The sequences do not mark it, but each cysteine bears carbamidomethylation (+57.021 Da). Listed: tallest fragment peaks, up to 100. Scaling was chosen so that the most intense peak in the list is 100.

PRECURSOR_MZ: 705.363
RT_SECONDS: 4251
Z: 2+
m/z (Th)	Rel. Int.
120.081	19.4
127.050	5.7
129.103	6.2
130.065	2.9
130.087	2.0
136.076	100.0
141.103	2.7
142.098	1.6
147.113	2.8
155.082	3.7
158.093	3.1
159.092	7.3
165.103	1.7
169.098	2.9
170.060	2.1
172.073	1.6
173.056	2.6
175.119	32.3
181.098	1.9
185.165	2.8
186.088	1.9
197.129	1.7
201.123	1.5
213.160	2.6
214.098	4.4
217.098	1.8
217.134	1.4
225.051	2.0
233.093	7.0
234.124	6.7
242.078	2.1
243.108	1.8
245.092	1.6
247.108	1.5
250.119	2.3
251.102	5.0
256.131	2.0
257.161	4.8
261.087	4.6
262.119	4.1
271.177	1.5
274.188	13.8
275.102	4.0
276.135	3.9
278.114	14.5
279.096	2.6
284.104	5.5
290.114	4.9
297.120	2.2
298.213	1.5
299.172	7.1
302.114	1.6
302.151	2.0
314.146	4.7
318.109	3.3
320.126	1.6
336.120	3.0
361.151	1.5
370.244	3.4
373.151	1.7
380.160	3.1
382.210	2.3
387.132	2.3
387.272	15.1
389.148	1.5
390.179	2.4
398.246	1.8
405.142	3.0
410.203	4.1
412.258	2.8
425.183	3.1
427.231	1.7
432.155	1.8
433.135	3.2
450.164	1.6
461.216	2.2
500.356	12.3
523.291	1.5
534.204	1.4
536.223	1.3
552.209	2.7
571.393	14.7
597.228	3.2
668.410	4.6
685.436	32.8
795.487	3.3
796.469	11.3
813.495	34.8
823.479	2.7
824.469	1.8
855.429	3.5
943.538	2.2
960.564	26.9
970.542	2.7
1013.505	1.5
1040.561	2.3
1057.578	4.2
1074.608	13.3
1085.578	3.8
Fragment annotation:
175.12  y1 +R
274.19  y2 +V
387.27  y3 +L
500.36  y4 +L
571.39  y5 +A
685.44  y6 +N
813.50  y7 +Q
960.56  y8 +F
1074.61  y9 +N
173.06  b2 +GD
336.12  b3 +Y
450.16  b4 +N
597.23  b5 +F
158.09  y1-NH3
257.16  y2-NH3
370.24  y3-NH3
668.41  y6-NH3
796.47  y7-NH3
943.54  y8-NH3
1057.58  y9-NH3
318.11  b3-H2O
432.16  b4-H2O
433.14  b4-NH3
185.17  internal LV-CO
186.09  internal NA
213.16  internal LV
234.12  internal NF-CO
243.11  internal QN
250.12  internal YN-CO
251.10  internal DY-CO
262.12  internal NF
276.14  internal FQ
278.11  internal YN
279.10  internal DY
298.21  internal ALL
299.17  internal NAL
314.15  internal QNA
390.18  internal NFQ
412.26  internal NALL
425.18  internal YNF
427.23  internal QNAL
461.22  internal FQNA
120.08  immonium F
136.08  immonium Y
Match: GDYNFQNALLVR [0.99]
Modifications: none
Chemical formula: C63H96N18O19
Calculated monoisotopic mass: 1408.7099 Da
Share of listed intensity explained: 75%
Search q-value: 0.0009
Specificity: one end was not made by the enzyme
Order taken from the database: G1-D2

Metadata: The digesting enzyme was trypsin. Spectra were recorded on Q Exactive using HCD fragmentation.